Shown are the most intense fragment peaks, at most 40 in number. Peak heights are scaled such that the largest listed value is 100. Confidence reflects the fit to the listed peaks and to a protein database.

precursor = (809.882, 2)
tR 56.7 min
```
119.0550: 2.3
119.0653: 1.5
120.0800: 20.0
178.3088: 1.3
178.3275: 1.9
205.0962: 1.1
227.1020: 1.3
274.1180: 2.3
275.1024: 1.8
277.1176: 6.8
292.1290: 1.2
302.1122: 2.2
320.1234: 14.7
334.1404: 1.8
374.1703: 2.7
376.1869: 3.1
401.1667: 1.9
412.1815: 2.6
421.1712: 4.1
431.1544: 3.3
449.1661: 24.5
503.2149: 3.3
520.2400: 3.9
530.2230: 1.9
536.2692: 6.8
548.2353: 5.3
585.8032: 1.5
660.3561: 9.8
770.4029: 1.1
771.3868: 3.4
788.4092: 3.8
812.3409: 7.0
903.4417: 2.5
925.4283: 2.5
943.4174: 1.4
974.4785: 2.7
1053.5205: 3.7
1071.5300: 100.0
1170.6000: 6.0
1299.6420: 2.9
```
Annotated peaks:
- y6, 660.3561
- y7 +Q, 788.4092
- y8 +D, 903.4417
- y9 +A, 974.4785
- y10 +P, 1071.5300
- y10²⁺, 536.2692
- y11 +V, 1170.6000
- y11²⁺, 585.8032
- y12 +E, 1299.6420
- b3 +DGF, 320.1234
- b4 +E, 449.1661
- b5 +V, 548.2353
- y7-H2O, 770.4029
- y7-NH3, 771.3868
- y10-H2O, 1053.5205
- b3-H2O, 302.1122
- b4-H2O, 431.1544
- b5-H2O, 530.2230
- a3, 292.1290
- a4, 421.1712
- a5, 520.2400
- int. GF, 205.0962
- int. FE, 277.1176
- int. GFE, 334.1404
- int. FEV, 376.1869
- int. PTSD, 401.1667
- int. PADQ, 412.1815
- imm(F), 120.0800
Best match: DGFEVPADQPTSDIK
Estimated confidence: firm
PTMs: none
Chemical formula: C70H107N17O27
Measured neutral mass: 1617.749 Da
Order not shown by the fragments: D1-F3, P10-K15

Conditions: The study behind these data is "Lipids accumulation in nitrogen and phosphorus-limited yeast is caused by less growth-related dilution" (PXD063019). The study covers Yarrowia lipolytica and Rhodotorula toruloides. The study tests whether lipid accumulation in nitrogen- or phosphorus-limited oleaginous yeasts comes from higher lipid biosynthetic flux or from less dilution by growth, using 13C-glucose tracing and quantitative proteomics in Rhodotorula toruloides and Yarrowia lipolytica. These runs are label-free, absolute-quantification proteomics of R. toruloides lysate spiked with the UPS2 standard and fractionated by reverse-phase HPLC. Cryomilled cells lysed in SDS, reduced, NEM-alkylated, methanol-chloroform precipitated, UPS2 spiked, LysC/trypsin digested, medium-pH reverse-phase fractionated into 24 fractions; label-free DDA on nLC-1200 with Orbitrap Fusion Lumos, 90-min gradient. Conditions of this sample: strain: IFO0880; material: cells; method: label-free data-dependent acquisition, Orbitrap Fusion Lumos. The peptides result from digestion with trypsin. The technique used to fragment the peptides was HCD.